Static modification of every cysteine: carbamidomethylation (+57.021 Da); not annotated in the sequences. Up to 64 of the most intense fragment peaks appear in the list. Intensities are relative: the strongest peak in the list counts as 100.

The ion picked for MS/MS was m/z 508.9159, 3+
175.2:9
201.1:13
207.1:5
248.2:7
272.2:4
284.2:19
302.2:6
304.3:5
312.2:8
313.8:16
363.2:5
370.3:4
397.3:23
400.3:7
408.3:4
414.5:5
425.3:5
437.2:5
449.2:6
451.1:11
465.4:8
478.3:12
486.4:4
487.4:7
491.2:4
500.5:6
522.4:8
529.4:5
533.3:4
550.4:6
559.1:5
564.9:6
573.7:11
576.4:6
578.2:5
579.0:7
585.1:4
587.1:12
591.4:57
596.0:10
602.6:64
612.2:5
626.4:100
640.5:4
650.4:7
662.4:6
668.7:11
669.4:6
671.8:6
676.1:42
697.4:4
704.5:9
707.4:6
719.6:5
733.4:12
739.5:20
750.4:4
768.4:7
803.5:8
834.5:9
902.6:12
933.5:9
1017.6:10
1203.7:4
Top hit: SSFGEDYLPEKPR
Assignment confidence: confident, 99%
Molecular formula: C68H101N17O23
Theoretical neutral mass: 1523.7256 Da
Share of listed intensity explained: 48%
Explained peaks:
175.2:9 y1
201.1:13 none
207.1:5 none
248.2:7 none
272.2:4 y2
284.2:19 none
302.2:6 none
304.3:5 none
312.2:8 b6^2
313.8:16 y5^2
363.2:5 none
370.3:4 y6^2
397.3:23 none
400.3:7 y3
408.3:4 none
414.5:5 none
425.3:5 none
437.2:5 none
449.2:6 none
451.1:11 y11^3
465.4:8 none
478.3:12 none
486.4:4 none
487.4:7 none
491.2:4 none
500.5:6 none
522.4:8 none
529.4:5 y4
533.3:4 none
550.4:6 none
559.1:5 none
564.9:6 y9-18^2
573.7:11 y9^2
576.4:6 none
578.2:5 none
579.0:7 none
585.1:4 none
587.1:12 none
591.4:57 none
596.0:10 none
602.6:64 y10^2
612.2:5 none
626.4:100 y5
640.5:4 none
650.4:7 none
662.4:6 none
668.7:11 none
669.4:6 none
671.8:6 none
676.1:42 y11^2 or b12^2
697.4:4 none
704.5:9 none
707.4:6 none
719.6:5 y12^2
733.4:12 none
739.5:20 y6
750.4:4 none
768.4:7 b7-18
803.5:8 none
834.5:9 none
902.6:12 y7
933.5:9 none
1017.6:10 y8
1203.7:4 y10

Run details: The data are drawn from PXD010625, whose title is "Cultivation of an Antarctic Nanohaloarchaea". Conditions of this sample: run type: fraction series; organism: Candidatus Nanohaloarchaeum antarcticus with Halorubrum lacusprofundi (enrichment co-culture); material: cells (whole cell protein extract); extract: SDS-PAGE gel slice, in-gel trypsin digest; fraction: gel slice 95-175 kDa. Proteins were cut into peptides with trypsin. The data come from Orbitrap Fusion Lumos. The fragment scans are low resolution (about ±0.5 m/z).